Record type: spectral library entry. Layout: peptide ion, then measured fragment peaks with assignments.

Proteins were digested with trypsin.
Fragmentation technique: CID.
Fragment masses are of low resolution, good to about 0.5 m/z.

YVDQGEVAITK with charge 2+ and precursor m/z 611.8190
235.1	26	a2
236.2	3	?
248.2	5	y2
251.2	4	?
263.2	13	b2
340.2	2	?
361.3	4	y3
378.2	8	b3
395.2	4	?
432.3	7	y4
433.4	3	y4 13C
463.4	2	?
472.3	3	?
480.9	5	y9^2
530.3	3	y10^2
531.3	9	y5
532.4	2	y5 13C
660.4	6	y6
661.4	2	y6 13C
692.3	3	b6
708.3	2	?
717.4	34	y7
718.4	11	y7 13C
791.3	4	b7
822.3	2	?
823.5	5	?
828.5	3	y8-NH3
845.5	14	y8
846.5	5	y8 13C
862.4	3	b8
942.5	3	y9-H2O
943.4	6	y9-NH3
960.5	100	y9
961.5	34	y9 13C
969.4	7	?
970.5	20	?
971.4	8	?
975.4	9	b9
976.5	4	b9 13C
1059.6	3	?
Estimated probability: 99%

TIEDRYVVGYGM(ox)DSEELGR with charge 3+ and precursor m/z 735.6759
474.4	27	y4
505.3	32	y9^2
587.0	34	y10^2
592.3	22	?
597.6	13	?
598.4	27	?
599.4	17	?
603.3	21	y5
606.5	19	y11-H2O^2
642.2	23	?
654.3	13	?
655.5	16	?
764.5	74	?
765.4	23	?
778.4	15	b6
805.4	38	y7
806.4	17	y7 13C
835.5	71	?
836.4	31	?
877.4	62	b7
878.6	24	b7 13C
931.2	26	b16^2
932.1	18	?
952.4	20	y8
976.6	83	b8
977.5	44	b8 13C
978.7	23	?
982.5	37	?
983.5	16	?
987.3	35	b17^2
988.1	41	?
996.3	100	y17^2
997.2	45	?
1009.4	62	y9
1010.4	32	y9 13C
1033.5	27	b9
1034.6	13	b9 13C
1096.5	22	?
1097.5	19	?
1229.5	18	y11
Estimated probability: 99%

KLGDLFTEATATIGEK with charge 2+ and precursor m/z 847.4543
333.3	19	y3
361.3	11	?
414.3	17	b4
432.3	33	?
433.4	10	?
446.3	15	y4
527.3	14	b5
531.3	14	?
547.3	28	y5
618.3	17	y6
639.6	15	?
674.3	25	b6
717.4	19	?
718.4	12	?
719.5	30	y7
757.4	10	b7-H2O
904.5	17	b8
905.6	12	b8 13C
919.5	37	y9
920.5	14	y9 13C
975.5	18	b9
976.5	14	b9 13C
1020.5	100	y10
1021.7	37	y10 13C
1147.6	19	b11
1167.7	85	y11
1168.6	39	y11 13C
1248.8	13	b12
1280.1	12	?
1280.8	49	y12
1281.7	21	y12 13C
1343.7	14	b13-H2O
1361.7	20	b13
1395.6	13	y13
1452.7	46	y14
1453.7	30	y14 13C
1481.7	10	?
1547.9	12	b15
1565.8	27	y15
1566.9	14	y15 13C
Estimated probability: 99%

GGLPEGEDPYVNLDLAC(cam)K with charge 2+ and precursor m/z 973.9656
359.3	4	?
378.2	4	y3
413.2	5	?
491.3	10	y4
510.2	4	?
528.2	46	?
529.2	11	?
600.3	6	?
606.3	10	y5
612.2	4	a7
618.3	4	?
622.3	6	b7-H2O
640.3	5	b7
641.3	4	?
696.3	5	?
713.3	12	?
714.4	8	?
719.4	7	y6
731.3	5	?
737.3	4	b8-H2O
755.4	13	b8
833.4	34	y7
834.4	12	?
835.5	4	?
887.4	5	?
1015.4	5	b10
1096.5	4	b11-H2O
1114.5	15	b11
1115.5	6	b11 13C
1192.6	100	y10
1193.6	59	y10 13C
1194.7	17	?
1229.5	7	?
1307.7	28	y11
1308.6	16	y11 13C
1309.6	7	?
1341.6	4	b13
1342.6	4	?
1493.7	15	y13
1494.7	10	y13 13C
Estimated probability: 99%